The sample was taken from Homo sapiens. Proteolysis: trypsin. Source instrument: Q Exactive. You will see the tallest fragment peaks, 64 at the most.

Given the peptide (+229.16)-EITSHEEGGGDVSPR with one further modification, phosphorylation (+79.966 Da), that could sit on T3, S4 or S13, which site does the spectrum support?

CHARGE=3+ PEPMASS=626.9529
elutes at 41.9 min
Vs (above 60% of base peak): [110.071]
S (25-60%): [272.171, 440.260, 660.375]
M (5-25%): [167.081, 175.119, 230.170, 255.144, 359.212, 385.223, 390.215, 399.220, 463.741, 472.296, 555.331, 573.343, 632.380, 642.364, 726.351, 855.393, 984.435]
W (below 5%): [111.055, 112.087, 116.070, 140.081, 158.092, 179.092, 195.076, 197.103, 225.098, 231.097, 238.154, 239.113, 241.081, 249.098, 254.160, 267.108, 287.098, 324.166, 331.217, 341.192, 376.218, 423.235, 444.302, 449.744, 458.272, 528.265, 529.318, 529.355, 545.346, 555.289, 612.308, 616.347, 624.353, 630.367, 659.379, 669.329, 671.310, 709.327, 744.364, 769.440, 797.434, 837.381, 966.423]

S13 is the modified position, so the peptide reads (+229.16)-EITSHEEGGGDVS(+79.97)PR. b5++ at 399.220, b6++ at 463.741 and b4 at 660.375 will fit S13 but will not fit S4. b6++ at 463.741, b3 at 573.343 and b4 at 660.375 can be explained by S13 but not by T3.

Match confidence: near certain, 99%
Explained peaks: y1 175.12, y2 272.17, b1 359.21, b2 472.30, b3 573.34, b4 660.38, b5 797.43, b5++ 399.22, b6++ 463.74, b7++ 528.27, b11++ 671.31, y1-NH3 158.09, y2-H2O 254.16, y2-NH3 255.14, y3-H3PO4 341.19, y4-H3PO4 440.26, y5-H3PO4 555.29, y6-H3PO4 612.31, y7-H3PO4 669.33, y8-H3PO4 726.35, y9-H3PO4 855.39, y10-H3PO4 984.44, b3-H2O 555.33, b4-H2O 642.36, b5-H2O++ 390.22, a1 331.22, a2 444.30, a3 545.35, a4 632.38, a5 769.44, int(SH-CO) 197.10, int(SH) 225.10, int(HE-CO) 239.11, int(HE-H2O) 249.10, int(HE) 267.11, int(GGGD) 287.10, Imm-H 110.07, Imm-R-NH3 112.09, cleaved tag 230.17